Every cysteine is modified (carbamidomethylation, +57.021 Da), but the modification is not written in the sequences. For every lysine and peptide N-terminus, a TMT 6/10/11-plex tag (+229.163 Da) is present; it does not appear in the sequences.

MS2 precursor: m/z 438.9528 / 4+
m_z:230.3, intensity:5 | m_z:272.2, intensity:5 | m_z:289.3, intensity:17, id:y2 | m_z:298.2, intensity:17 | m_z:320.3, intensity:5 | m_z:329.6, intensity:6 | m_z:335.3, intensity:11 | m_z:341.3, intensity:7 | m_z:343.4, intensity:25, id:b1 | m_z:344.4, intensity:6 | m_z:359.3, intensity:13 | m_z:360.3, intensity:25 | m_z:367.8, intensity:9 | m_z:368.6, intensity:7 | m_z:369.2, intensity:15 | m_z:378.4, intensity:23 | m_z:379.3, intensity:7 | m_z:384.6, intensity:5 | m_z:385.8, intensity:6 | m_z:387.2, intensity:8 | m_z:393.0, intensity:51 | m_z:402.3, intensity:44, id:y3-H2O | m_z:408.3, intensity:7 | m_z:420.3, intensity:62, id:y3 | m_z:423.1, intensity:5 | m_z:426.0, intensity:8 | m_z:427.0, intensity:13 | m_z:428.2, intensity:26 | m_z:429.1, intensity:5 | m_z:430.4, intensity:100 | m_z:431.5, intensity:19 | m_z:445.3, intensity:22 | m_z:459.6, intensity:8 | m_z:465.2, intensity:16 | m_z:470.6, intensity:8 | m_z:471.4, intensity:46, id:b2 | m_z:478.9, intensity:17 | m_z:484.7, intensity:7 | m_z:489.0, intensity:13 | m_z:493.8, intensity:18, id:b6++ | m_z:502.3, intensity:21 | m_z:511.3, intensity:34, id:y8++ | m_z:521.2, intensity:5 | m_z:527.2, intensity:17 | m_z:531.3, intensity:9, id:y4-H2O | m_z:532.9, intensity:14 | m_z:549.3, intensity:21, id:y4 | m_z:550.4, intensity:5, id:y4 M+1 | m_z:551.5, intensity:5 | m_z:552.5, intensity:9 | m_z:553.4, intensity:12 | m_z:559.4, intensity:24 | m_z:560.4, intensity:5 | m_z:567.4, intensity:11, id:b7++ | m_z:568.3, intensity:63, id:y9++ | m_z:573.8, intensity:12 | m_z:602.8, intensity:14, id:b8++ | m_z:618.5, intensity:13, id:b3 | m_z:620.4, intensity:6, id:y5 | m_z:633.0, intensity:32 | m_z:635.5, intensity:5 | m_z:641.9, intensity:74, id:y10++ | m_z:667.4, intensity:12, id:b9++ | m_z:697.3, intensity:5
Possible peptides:
1. IQFNESFAEMNR with a calcium ion in place of two protons (+37.947 Da); the site is not settled	0.90
Source protein: Cytochrome c oxidase subunit 4 isoform 1, mitochondrial (Cox4i1, P19783) | Organism: Mus musculus | Observed mass: 1751.782 Da

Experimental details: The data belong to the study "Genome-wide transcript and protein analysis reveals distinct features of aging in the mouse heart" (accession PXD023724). Species: Mus musculus. Recorded for this sample: strain: Diversity Outbred; material: heart; mixed in run: 10 mice of ages 6, 12 and 18 months, both sexes. Digestion protease: trypsin. Run on Orbitrap Fusion, fragmented with CID. Fragment masses are of low resolution, good to about 0.5 m/z.